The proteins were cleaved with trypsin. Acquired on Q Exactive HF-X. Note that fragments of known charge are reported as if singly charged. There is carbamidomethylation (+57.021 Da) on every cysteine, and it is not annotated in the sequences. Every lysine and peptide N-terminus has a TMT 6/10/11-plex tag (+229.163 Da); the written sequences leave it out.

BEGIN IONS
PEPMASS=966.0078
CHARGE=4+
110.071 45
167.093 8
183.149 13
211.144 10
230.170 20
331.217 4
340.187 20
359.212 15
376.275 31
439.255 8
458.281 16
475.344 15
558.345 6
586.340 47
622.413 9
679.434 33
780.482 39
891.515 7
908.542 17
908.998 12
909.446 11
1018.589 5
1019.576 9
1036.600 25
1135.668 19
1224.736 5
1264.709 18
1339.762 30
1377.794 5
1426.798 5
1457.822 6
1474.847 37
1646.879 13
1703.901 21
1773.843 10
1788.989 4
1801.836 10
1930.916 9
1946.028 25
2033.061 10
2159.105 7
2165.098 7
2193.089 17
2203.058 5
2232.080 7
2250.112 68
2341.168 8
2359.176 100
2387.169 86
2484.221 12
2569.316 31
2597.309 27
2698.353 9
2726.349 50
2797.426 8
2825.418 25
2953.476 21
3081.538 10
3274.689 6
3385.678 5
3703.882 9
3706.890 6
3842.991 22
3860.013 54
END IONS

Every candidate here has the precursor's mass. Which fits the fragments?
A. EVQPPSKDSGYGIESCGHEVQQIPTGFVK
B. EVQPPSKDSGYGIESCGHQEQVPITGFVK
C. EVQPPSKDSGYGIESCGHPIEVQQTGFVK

(C)
A count of matched b and y ions gives 21 for A, 21 for B and 32 for C.

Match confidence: 99%
Identified fragments: {"y1+": 376.275, "y2+": 475.344, "y3+": 622.413, "y4+": 679.434, "y5+": 780.482, "y6+": 908.542, "y7+": 1036.600, "y8+": 1135.668, "y9+": 1264.709, "y10+": 1377.794, "y11+": 1474.847, "b1+": 359.212, "b2+": 458.281, "b3+": 586.340, "b7+": 1224.736, "b8+": 1339.762, "b9+": 1426.798, "b11+": 1646.879, "b12+": 1703.901, "b13++": 908.998, "b14+": 1946.028, "b15+": 2033.061, "b16+": 2193.089, "b17+": 2250.112, "b18+": 2387.169, "b19+": 2484.221, "b20+": 2597.309, "b21+": 2726.349, "b21+++": 909.446, "b22+": 2825.418, "b23+": 2953.476, "b24+": 3081.538, "y6-NH3+": 891.515, "y7-H2O+": 1018.589, "y7-NH3+": 1019.576, "y11-NH3+": 1457.822, "a1+": 331.217, "a3+": 558.345, "a16+": 2165.098, "a18+": 2359.176, "a20+": 2569.316, "a21+": 2698.353, "a22+": 2797.426, "int(PI-CO)": 183.149, "int(PI)": 211.144, "int(PIE)": 340.187, "int(PIEV)": 439.255, "immonium H": 110.071, "tag ion": 230.170}